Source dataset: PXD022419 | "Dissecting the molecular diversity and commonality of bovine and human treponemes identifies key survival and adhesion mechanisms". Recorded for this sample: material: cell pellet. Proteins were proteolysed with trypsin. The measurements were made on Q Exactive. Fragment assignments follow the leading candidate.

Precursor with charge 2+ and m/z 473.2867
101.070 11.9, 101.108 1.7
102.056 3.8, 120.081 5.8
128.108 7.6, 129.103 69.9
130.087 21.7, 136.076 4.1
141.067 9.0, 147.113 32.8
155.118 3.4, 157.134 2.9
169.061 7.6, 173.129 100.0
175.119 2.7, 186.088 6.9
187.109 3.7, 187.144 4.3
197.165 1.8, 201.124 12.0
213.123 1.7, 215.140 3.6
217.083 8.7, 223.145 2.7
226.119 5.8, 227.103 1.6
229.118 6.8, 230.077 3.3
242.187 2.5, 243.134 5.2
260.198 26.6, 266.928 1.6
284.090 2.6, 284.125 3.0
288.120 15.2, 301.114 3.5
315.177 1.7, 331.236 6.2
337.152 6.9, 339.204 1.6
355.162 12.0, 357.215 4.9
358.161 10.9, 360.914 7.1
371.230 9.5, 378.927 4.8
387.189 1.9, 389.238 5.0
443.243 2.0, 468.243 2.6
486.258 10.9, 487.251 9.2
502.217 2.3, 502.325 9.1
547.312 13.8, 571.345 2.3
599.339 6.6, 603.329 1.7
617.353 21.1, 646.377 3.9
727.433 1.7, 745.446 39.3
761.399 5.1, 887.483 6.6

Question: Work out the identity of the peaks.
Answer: 147.113 = y_1 +K | 260.198 = y_2 +L | 389.238 = y_3 +E | 502.325 = y_4 +I | 617.353 = y_5 +D | 745.446 = y_6 +K | 201.124 = b_2 +TV | 129.103 = y_1-H2O | 130.087 = y_1-NH3 | 242.187 = y_2-H2O | 371.230 = y_3-H2O | 599.339 = y_5-H2O | 727.433 = y_6-H2O | 173.129 = a_2 | 215.140 = internal IE-CO | 229.118 = internal DI | 243.134 = internal IE | 357.215 = internal KDI | 358.161 = internal DIE | 486.258 = internal KDIE | 101.108 = imm K | 102.056 = imm E

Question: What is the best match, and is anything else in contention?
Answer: TVKDIELK
Certainty: firm
Probable second peptide in the scan: ANDVSEAIK, 2+, precursor 473.75. Ions: 186.088 = b_2 | 301.114 = b_3 | 331.236 = y_3 | 547.312 = y_5 | 646.377 = y_6